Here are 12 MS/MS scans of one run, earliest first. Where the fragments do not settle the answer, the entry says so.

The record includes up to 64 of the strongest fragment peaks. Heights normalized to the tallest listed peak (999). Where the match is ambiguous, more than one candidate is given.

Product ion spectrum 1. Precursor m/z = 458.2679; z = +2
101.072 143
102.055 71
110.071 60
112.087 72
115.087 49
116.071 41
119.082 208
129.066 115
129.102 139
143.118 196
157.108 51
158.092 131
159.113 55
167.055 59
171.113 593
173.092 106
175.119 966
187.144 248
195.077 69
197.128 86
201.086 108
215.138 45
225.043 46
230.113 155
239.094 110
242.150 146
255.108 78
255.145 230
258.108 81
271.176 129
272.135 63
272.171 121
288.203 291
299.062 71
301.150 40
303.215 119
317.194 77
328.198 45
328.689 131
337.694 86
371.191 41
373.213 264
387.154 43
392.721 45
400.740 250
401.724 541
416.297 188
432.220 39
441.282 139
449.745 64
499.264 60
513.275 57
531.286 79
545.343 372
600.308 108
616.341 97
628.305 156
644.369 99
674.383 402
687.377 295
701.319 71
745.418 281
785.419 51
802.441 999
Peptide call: LGAEEIKR - high, 99%
Mods: none | Intensity explained: 61% | Protein's organism: Chlamydomonas reinhardtii | Residues the ladder does not order: none
Marked peaks: 101.072 [internal GA-CO], 102.055 [imm E], 112.087 [imm R-NH3], 129.066 [internal GA], 143.118 [a2], 157.108 [y1-H2O], 158.092 [y1-NH3], 171.113 [b2], 173.092 [internal AE-CO], 175.119 [y1], 201.086 [internal AE], 242.150 [b3], 258.108 [internal GAE], 303.215 [y2], 328.689 [y5-H2O++], 337.694 [y5++], 371.191 [b4], 373.213 [y6++], 392.721 [y7-H2O++], 401.724 [y7++], 416.297 [y3], 545.343 [y4], 674.383 [y5], 745.418 [y6], 785.419 [y7-NH3], 802.441 [y7]

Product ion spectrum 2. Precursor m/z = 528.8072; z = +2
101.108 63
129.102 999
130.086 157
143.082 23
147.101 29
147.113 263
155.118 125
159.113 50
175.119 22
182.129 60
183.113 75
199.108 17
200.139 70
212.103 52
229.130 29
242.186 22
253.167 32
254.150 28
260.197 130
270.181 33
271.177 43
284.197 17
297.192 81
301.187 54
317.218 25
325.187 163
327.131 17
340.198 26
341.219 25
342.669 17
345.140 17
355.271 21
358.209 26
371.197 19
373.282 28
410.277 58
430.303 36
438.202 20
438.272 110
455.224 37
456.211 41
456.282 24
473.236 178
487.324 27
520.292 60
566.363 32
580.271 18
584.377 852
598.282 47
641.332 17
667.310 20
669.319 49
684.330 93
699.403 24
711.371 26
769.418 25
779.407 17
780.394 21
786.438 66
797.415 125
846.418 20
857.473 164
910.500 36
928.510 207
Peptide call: KAASDPGGLLK - high, 99%
Mods: none | Intensity explained: 85% | Protein's organism: Chlamydomonas reinhardtii | Residues the ladder does not order: none
Marked peaks: 101.108 [a1], 129.102 [y1-H2O], 130.086 [y1-NH3], 143.082 [internal AA], 147.113 [y1], 182.129 [b2-H2O], 183.113 [b2-NH3], 200.139 [b2], 212.103 [internal PGG], 242.186 [y2-H2O], 253.167 [b3-H2O], 254.150 [b3-NH3], 260.197 [y2], 271.177 [b3], 284.197 [internal GLL], 325.187 [internal PGGL], 327.131 [internal DPGG], 340.198 [b4-H2O], 341.219 [internal GGLL], 342.669 [b8++], 345.140 [internal AASD], 355.271 [y3-H2O], 358.209 [b4], 373.282 [y3], 430.303 [y4], 438.272 [internal PGGLL], 455.224 [b5-H2O], 456.211 [b5-NH3], 473.236 [b5], 487.324 [y5], 520.292 [parent-NH3++], 584.377 [y6], 667.310 [b8-NH3], 684.330 [b8], 699.403 [y7], 769.418 [a9], 779.407 [b9-H2O], 780.394 [b9-NH3], 786.438 [y8], 797.415 [b9], 857.473 [y9], 910.500 [b10], 928.510 [y10]

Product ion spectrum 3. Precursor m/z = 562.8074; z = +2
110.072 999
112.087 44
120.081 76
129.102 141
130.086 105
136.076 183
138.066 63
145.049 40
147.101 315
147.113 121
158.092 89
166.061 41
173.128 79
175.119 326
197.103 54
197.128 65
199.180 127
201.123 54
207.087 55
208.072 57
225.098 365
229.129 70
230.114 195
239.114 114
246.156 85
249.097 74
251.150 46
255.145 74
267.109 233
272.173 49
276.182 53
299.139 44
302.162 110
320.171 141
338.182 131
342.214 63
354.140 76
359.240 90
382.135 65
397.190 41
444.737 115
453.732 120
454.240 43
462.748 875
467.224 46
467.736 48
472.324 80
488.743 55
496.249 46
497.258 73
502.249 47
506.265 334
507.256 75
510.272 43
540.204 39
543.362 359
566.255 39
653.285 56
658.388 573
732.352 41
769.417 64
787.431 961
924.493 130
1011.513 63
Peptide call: LSHEDAILAR - high, 99%
Mods: none | Intensity explained: 72% | Protein's organism: Chlamydomonas reinhardtii | Residues the ladder does not order: none
Marked peaks: 110.072 [imm H], 112.087 [imm R-NH3], 158.092 [y1-NH3], 173.128 [a2], 175.119 [y1], 197.103 [internal SH-CO], 201.123 [b2], 207.087 [internal SH-H2O], 225.098 [internal SH], 229.129 [y2-NH3], 239.114 [internal HE-CO], 246.156 [y2], 249.097 [internal HE-H2O], 267.109 [internal HE], 320.171 [b3-H2O], 338.182 [b3], 342.214 [y3-NH3], 354.140 [internal SHE], 359.240 [y3], 382.135 [internal HED], 454.240 [y8-NH3++], 462.748 [y8++], 467.224 [b4], 472.324 [y4], 497.258 [y9-H2O++], 506.265 [y9++], 543.362 [y5], 653.285 [b6], 658.388 [y6], 769.417 [y7-H2O], 787.431 [y7], 924.493 [y8], 1011.513 [y9]

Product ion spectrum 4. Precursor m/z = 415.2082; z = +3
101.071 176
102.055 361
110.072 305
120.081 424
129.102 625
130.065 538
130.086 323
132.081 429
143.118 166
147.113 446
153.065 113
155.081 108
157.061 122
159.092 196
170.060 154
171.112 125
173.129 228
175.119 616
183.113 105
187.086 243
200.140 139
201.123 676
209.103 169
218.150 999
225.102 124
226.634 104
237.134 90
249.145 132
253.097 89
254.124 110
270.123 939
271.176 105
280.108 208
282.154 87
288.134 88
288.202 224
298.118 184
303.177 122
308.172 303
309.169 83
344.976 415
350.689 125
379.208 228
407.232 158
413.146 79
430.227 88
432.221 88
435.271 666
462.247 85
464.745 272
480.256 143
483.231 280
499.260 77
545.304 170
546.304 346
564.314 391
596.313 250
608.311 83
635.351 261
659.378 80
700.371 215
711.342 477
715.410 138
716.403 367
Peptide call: EWDINRPDAK - high, 99%
Mods: none | Intensity explained: 33% | Residues the ladder does not order: E1-W2, N5-R6, P7-D8
Marked peaks: 102.055 [a1], 129.102 [y1-H2O], 130.086 [y1-NH3], 147.113 [y1], 159.092 [imm W], 200.140 [y2-H2O], 201.123 [y2-NH3], 218.150 [y2], 288.134 [a2], 298.118 [b2-H2O], 350.689 [y6++], 407.232 [y7++], 413.146 [b3-H2O], 430.227 [y4], 464.745 [y8++], 483.231 [internal NRPD], 499.260 [internal DINR], 700.371 [y6]
Another precursor seems to contribute: AVHATQAEFLR, charge 3, m/z 414.89; its peaks: 171.112 [b2], 175.119 [y1], 288.202 [y2], 308.172 [b3], 379.208 [b4], 435.271 [y3], 480.256 [b5], 564.314 [y4], 608.311 [b6], 635.351 [y5]

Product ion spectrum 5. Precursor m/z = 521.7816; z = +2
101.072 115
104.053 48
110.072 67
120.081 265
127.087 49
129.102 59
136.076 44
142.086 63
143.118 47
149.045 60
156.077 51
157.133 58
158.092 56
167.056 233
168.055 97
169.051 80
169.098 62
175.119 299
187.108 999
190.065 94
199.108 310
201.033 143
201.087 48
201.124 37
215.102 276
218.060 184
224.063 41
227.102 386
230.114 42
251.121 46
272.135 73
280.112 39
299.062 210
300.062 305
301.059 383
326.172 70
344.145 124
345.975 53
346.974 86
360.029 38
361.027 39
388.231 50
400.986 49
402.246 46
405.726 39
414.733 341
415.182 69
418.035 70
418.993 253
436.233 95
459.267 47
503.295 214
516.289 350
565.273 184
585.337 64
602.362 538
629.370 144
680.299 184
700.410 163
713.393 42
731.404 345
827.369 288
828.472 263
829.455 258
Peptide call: DVPEVTQVR - high, 99%
Mods: none | Intensity explained: 35% | Protein's organism: Chlamydomonas reinhardtii | Residues the ladder does not order: D1-V2, Q7-V8
Marked peaks: 101.072 [imm Q], 158.092 [y1-NH3], 175.119 [y1], 187.108 [a2], 215.102 [b2], 326.172 [internal VPE], 402.246 [y3], 405.726 [y7-H2O++], 414.733 [y7++], 503.295 [y4], 585.337 [y5-NH3], 602.362 [y5], 713.393 [y6-H2O], 731.404 [y6]

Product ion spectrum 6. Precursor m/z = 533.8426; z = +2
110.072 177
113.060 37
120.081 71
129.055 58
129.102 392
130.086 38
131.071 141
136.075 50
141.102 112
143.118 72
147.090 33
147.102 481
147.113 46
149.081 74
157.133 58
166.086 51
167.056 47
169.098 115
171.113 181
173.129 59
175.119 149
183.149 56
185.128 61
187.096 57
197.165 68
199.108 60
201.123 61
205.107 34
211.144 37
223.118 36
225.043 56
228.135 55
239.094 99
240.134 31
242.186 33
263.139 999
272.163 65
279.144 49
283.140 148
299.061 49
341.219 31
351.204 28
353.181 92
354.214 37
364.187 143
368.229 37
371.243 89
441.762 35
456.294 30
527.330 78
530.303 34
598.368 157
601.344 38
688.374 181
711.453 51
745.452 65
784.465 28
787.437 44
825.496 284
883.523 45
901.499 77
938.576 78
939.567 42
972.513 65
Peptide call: KINLAAAPIR - fairly high, 90%
Mods: none | Intensity explained: 14% | Protein's organism: Chlamydomonas reinhardtii | Residues the ladder does not order: A7-I9
Marked peaks: 175.119 [y1], 242.186 [b2], 368.229 [y3-NH3], 456.294 [y4], 527.330 [y5], 598.368 [y6], 711.453 [y7], 825.496 [y8], 938.576 [y9]

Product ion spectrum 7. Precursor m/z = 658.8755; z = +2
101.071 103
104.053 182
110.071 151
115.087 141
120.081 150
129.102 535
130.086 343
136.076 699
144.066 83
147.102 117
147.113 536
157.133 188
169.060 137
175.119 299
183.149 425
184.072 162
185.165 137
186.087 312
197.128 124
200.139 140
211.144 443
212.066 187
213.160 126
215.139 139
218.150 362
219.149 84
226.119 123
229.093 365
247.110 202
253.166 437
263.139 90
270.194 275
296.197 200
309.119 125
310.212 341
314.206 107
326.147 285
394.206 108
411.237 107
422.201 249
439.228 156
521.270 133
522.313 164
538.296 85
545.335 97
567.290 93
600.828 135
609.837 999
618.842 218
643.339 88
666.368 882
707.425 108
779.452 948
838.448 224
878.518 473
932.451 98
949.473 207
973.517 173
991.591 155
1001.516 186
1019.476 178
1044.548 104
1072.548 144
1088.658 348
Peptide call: NNPLVLGSPHIR - high, 99%
Mods: none | Intensity explained: 36% | Protein's organism: Chlamydomonas reinhardtii | Residues the ladder does not order: G7-S8, P9-I11
Marked peaks: 110.071 [imm H], 175.119 [y1], 212.066 [b2-NH3], 229.093 [b2], 270.194 [y2-H2O], 309.119 [b3-NH3], 310.212 [internal PLV], 326.147 [b3], 411.237 [a4], 422.201 [b4-NH3], 439.228 [b4], 521.270 [b5-NH3], 522.313 [y4], 538.296 [b5], 666.368 [y6], 779.452 [y7], 878.518 [y8], 991.591 [y9], 1088.658 [y10]

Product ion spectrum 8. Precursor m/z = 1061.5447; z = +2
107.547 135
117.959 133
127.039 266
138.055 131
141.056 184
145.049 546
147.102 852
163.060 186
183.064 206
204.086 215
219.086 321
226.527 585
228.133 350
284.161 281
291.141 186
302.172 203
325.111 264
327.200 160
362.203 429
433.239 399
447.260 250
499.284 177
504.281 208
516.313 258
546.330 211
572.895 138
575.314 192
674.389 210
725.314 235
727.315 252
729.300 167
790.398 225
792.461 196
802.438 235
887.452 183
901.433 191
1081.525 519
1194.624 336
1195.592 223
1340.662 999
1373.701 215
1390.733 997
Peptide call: TSIASSGQPVLYQTNAAAGASK - fairly high, 90%
Mods: none | Intensity explained: 33% | Residues the ladder does not order: T1-I3, A4-Q8, P9-V10, Y12-Q13, T14-N15, G19-K22
Marked peaks: 284.161 [b3-H2O], 302.172 [b3], 362.203 [y4], 433.239 [y5], 504.281 [y6], 575.314 [y7], 790.398 [y9], 901.433 [y10-NH3], 1081.525 [y11], 1194.624 [y12], 1373.701 [y14-NH3], 1390.733 [y14]

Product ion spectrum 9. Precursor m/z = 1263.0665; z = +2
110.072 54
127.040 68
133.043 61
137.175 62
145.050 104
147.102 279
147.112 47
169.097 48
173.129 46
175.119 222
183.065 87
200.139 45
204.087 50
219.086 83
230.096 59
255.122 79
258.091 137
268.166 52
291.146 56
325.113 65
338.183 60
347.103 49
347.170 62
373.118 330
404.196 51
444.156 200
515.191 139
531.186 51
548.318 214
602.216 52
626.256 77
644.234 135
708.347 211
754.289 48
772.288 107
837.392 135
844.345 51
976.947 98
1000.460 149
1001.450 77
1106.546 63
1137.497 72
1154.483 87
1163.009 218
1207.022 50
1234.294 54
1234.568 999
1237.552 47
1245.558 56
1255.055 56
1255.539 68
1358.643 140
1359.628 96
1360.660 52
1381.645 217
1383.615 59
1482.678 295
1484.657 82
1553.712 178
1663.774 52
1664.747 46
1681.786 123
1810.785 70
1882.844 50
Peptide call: LSPC[Carbamidomethyl]DAAEQATFPHYEC[Carbamidomethyl]PLYR - high, 99%
Mods: carbamidomethylation on C4 and carbamidomethylation on C17 | Intensity explained: 65% | Protein's organism: Chlamydomonas reinhardtii | Residues the ladder does not order: L1-S2, P3-D5, A6-E8, P18-L19
Marked peaks: 110.072 [imm H], 133.043 [imm C(cam)], 173.129 [a2], 175.119 [y1], 230.096 [internal PC[Carbamidomethyl]-CO], 258.091 [internal PC[Carbamidomethyl]], 338.183 [y2], 347.103 [internal C[Carbamidomethyl]DA], 373.118 [internal PC[Carbamidomethyl]D], 444.156 [internal PC[Carbamidomethyl]DA], 515.191 [internal PC[Carbamidomethyl]DAA], 548.318 [y4], 626.256 [b6-H2O], 644.234 [internal PC[Carbamidomethyl]DAAE], 708.347 [y5], 837.392 [y6], 844.345 [b8], 976.947 [y16++], 1000.460 [y7], 1137.497 [y8], 1154.483 [y19-NH3++], 1163.009 [y19++], 1234.568 [y9], 1381.645 [y10], 1482.678 [y11], 1553.712 [y12], 1663.774 [y13-H2O], 1664.747 [y13-NH3], 1681.786 [y13]

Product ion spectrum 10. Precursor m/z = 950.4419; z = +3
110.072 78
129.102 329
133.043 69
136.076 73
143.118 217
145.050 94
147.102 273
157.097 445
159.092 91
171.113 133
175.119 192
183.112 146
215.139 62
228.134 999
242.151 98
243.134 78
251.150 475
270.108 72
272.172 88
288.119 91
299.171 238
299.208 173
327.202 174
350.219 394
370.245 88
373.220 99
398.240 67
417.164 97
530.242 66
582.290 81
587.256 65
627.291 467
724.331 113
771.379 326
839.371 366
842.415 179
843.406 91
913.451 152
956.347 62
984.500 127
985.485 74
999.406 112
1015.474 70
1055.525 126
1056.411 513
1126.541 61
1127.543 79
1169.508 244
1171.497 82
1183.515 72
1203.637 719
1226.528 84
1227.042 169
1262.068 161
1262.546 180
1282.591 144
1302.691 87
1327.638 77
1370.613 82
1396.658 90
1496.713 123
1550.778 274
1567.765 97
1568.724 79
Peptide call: GVAVASAEC[Carbamidomethyl]GGADHATLLLGC[Carbamidomethyl]PDGTMYR - high, 99%
Mods: carbamidomethylation on C9 and carbamidomethylation on C21 | Intensity explained: 46% | Residues the ladder does not order: G1-V2, S6-H14, T16-L17, L19-G20, P22-D23, G24-Y27
Marked peaks: 110.072 [imm H], 129.102 [a2], 133.043 [imm C(cam)], 136.076 [imm Y], 143.118 [internal VA-CO], 157.097 [b2], 171.113 [internal VA], 175.119 [y1], 215.139 [internal TL], 228.134 [b3], 242.151 [internal AVA], 270.108 [internal PDG], 288.119 [internal SAE], 299.208 [a4], 327.202 [b4], 370.245 [a5], 398.240 [b5], 627.291 [y5], 839.371 [y7], 999.406 [y8], 1169.508 [y10], 1226.528 [y23++], 1262.068 [y24++], 1282.591 [y11], 1496.713 [y13], 1567.765 [y14]

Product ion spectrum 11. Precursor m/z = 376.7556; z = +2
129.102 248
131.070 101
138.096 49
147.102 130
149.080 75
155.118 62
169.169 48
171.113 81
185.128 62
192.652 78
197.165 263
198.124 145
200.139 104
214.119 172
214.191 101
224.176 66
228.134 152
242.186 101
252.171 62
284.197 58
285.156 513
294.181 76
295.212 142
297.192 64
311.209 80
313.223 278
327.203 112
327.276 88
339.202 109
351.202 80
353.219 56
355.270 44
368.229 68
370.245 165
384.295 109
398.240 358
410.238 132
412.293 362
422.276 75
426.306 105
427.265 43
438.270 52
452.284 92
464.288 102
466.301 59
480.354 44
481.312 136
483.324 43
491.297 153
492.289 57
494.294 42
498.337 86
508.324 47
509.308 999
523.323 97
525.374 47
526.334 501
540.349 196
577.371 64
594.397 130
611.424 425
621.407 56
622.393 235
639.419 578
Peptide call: ILGPKPK - low, 60%
Marked peaks: 129.102 [y1-H2O], 284.197 [b3], 452.284 [y4-NH3], 509.308 [y5-NH3], 526.334 [y5], 622.393 [y6-NH3], 639.419 [y6]

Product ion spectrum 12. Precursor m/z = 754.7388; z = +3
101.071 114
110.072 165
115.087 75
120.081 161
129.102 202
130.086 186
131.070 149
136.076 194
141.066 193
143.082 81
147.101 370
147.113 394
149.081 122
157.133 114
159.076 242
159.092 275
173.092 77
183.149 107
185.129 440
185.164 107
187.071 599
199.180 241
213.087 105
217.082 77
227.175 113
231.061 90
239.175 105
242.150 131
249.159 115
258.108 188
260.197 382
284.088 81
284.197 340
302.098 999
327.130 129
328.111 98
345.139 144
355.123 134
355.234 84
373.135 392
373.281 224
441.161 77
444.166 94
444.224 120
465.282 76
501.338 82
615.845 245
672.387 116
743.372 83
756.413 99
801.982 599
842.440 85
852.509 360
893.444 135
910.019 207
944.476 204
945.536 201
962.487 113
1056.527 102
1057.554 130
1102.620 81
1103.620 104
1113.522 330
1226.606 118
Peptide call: ADDAADTPPRPPETTLLQIIK - high, 99%
Mods: none | Intensity explained: 54% | Protein's organism: Chlamydomonas reinhardtii | Residues the ladder does not order: A1-D2, P8-L17
Marked peaks: 101.071 [imm Q], 115.087 [internal AA-CO], 129.102 [y1-H2O], 130.086 [y1-NH3], 143.082 [internal AA], 147.113 [y1], 159.076 [a2], 187.071 [b2], 199.180 [internal LL-CO], 217.082 [internal DT], 227.175 [internal LL], 231.061 [internal DD], 242.150 [internal LQ], 258.108 [internal DAA], 260.197 [y2], 284.088 [b3-H2O], 302.098 [b3], 345.139 [a4], 355.123 [b4-H2O], 355.234 [internal LLQ], 373.135 [b4], 373.281 [y3], 501.338 [y4], 801.982 [y14++], 852.509 [y15++], 910.019 [y16++], 945.536 [y17++]

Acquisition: The sample is from Chlamydomonas reinhardtii. The study asks how different transition zone proteins control the protein composition of cilia in Chlamydomonas reinhardtii. Cilia were isolated from wild type and three transition zone mutants (tctn1, cep290, nphp4) and profiled by label-free proteomics. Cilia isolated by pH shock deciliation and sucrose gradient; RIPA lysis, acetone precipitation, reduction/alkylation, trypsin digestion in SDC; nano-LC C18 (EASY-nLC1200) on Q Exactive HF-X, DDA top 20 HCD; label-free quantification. Proteolysis was carried out with trypsin. Fragmentation method: HCD.